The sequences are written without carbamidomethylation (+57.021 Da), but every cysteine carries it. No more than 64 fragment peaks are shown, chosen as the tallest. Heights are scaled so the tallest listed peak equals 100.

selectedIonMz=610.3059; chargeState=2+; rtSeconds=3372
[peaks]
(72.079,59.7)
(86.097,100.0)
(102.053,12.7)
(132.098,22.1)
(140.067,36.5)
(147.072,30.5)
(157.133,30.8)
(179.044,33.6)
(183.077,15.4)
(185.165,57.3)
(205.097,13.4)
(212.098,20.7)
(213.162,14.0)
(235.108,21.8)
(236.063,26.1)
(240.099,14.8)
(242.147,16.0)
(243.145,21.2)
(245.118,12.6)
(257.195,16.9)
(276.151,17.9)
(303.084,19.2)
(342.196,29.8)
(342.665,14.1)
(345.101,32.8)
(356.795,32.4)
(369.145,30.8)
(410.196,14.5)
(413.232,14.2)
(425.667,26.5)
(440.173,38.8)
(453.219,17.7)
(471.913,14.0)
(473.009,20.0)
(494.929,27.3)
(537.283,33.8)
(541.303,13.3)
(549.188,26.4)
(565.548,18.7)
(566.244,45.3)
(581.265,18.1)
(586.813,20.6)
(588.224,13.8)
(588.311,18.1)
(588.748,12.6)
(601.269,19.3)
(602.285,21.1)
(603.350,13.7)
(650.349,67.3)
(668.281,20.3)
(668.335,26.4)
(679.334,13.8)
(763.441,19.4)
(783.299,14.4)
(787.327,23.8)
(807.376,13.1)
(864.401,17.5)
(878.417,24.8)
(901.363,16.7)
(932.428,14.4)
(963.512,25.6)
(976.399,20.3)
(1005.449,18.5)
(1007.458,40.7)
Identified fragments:
* 86.097 = immonium L/I
* 72.079 = immonium V
* 185.165 = a2
* 566.244 = y4
* 1007.458 = y8
* 342.196 = b3
* 878.417 = y7
* 413.232 = b4
* 213.162 = b2
* 679.334 = y5
* 541.303 = b5
* 807.376 = y6
Putative IDs: {"VLEAQIMMER": "90%"}
Modifications: none
Molecular formula: C51H90N14O16S2
Share of listed intensity explained: 27%
Backbone bonds with an ion: 5 of 9
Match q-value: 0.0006
Protein: Glycine-rich RNA-binding, abscisic acid-inducible protein (L484_017027, W9RWS5)

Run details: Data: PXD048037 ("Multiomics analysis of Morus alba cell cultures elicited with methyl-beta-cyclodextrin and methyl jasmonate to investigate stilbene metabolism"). The sample under study is from Morus alba. Sample details: material: suspension culture cells; extract: total protein, phenol extraction, tryptic digest. For digestion, trypsin was used. Measured on 6550 iFunnel Q-TOF LC/MS (CID).